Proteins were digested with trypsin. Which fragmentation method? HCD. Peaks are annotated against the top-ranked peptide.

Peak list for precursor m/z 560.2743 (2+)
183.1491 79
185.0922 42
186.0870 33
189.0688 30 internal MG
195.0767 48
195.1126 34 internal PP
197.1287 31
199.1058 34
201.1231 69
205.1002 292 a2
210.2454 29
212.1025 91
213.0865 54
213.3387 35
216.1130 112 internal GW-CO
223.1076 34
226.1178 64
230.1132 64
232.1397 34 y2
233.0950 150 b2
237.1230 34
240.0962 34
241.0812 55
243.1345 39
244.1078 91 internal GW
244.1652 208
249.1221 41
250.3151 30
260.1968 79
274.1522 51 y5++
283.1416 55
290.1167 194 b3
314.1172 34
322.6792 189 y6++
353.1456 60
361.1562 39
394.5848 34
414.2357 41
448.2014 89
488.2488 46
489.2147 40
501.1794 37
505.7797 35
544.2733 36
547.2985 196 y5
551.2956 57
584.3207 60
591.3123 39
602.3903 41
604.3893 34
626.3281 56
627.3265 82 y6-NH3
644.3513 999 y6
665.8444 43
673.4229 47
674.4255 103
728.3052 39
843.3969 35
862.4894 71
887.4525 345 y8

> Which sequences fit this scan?
  TMGWPPFAGR (99%)

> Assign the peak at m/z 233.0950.
The ion b2 accounts for m/z 233.0950: the first 2 residues (TM), charge 1+.